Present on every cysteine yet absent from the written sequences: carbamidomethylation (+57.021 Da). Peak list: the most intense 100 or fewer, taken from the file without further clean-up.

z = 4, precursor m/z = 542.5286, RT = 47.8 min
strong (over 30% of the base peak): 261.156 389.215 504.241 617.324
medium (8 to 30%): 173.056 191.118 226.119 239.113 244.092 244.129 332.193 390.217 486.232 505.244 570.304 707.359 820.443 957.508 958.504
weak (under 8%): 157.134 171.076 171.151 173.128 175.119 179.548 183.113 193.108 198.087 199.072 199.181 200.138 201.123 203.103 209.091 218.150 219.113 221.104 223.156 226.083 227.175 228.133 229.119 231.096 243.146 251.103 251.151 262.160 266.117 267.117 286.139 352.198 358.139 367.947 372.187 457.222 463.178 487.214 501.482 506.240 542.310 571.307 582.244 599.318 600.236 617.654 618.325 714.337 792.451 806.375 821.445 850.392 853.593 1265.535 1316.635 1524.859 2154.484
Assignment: AFTHLHLHTEYSLLDGANK
Match probability: 0.99
PTMs: none | Calculated monoisotopic mass: 2166.0858 Da | Cleavages seen: 11 of 18 | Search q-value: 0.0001 | Protein match: DNA polymerase III subunit alpha (dnaE, P56157) | Protein positions: 6-24 | Protein's organism: Helicobacter pylori | Measured neutral mass: 2166.085 Da | Order not shown by the fragments: A1-F2, T3-H4, T9-L13, N18-K19
Explained peaks: 261.156 [y2]; 332.193 [y3]; 389.215 [y4]; 504.241 [y5]; 617.324 [y6]; 219.113 [b2]; 457.222 [b4]; 570.304 [b5]; 707.359 [b6]; 820.443 [b7]; 957.508 [b8]; 243.146 [y2-H2O]; 244.129 [y2-NH3]; 372.187 [y4-NH3]; 486.232 [y5-H2O]; 487.214 [y5-NH3]; 599.318 [y6-H2O]; 191.118 [a2]; 542.310 [a5]; 792.451 [a7]; 173.056 [internal-DG]; 173.128 [internal-SL-CO]; 183.113 [internal-SL-H2O]; 199.181 [internal-LL-CO]; 201.123 [internal-SL]; 203.103 [internal-TE-CO]; 221.104 [internal-TH-H2O]; 223.156 [internal-HL-CO]; 227.175 [internal-LL]; 229.119 [internal-LD]; 231.096 [internal-TE]; 239.113 [internal-TH]; 244.092 [internal-DGA]; 251.103 [internal-YS]; 251.151 [internal-HL]; 286.139 [internal-LDG]; 352.198 [internal-THL]; 358.139 [internal-DGAN]; 262.160 [y2 13C]; 390.217 [y4 13C]; 505.244 [y5 13C]; 571.307 [b5 13C]; 618.325 [y6 13C]; 821.445 [b7 13C]; 958.504 [b8 13C]

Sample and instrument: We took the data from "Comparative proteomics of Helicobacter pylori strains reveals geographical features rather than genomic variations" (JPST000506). Sample conditions: organism: Helicobacter pylori. The protease used was trypsin.